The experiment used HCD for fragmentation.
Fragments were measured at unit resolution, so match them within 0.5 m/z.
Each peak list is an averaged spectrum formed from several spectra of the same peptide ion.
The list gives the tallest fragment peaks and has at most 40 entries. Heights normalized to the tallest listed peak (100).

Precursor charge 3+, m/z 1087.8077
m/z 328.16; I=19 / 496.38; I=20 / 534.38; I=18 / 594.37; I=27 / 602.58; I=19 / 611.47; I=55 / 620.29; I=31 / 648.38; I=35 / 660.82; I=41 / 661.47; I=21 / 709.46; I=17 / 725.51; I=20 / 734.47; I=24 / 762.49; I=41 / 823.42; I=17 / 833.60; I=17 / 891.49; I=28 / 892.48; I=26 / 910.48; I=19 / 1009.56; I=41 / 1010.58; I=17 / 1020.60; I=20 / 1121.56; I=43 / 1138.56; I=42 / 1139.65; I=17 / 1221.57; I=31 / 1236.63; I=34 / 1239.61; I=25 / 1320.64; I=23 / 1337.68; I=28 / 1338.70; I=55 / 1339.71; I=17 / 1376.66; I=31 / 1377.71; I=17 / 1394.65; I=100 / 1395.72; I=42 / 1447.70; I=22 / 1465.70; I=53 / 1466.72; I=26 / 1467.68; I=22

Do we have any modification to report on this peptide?
Yes. Reportable: carbamidomethylation on C30.

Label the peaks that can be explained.
1394.65 → y_14
1338.70 → b_13
1465.70 → y_15
1121.56 → y_11
1395.72 → y_14 isotope
1138.56 → b_11
1009.56 → b_10
762.49 → y_8
648.38 → y_7
1236.63 → y_12
1221.57 → b_12-H2O
620.29 → b_12^2+
1376.66 → y_14-H2O
891.49 → y_9
1337.68 → y_13
594.37 → b_6
1466.72 → y_15 isotope
1239.61 → b_12
734.47 → b_14^2+
1320.64 → b_13-H2O or y_13-NH3
1447.70 → y_15-H2O
1020.60 → y_10
910.48 → b_9
534.38 → y_5
823.42 → b_8
1377.71 → y_14-H2O isotope
1139.65 → b_11 isotope
1339.71 → b_13 isotope
709.46 → b_7
1010.58 → b_10 isotope
833.60 → y_17^2+ or b_16-H2O^2+

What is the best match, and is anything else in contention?
HNGDAVDNSVETVEESLAGTDTEENGGGGC[Carbamidomethyl]LK (prob. 0.99)

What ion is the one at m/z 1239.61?
Ion: b_12. m/z: 1239.61. Corresponds to the first 12 residues (HNGDAVDNSVET), charge 1+.

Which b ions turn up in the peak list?
b6, b7, b8, b9, b10, b11, b12, b13 and b14.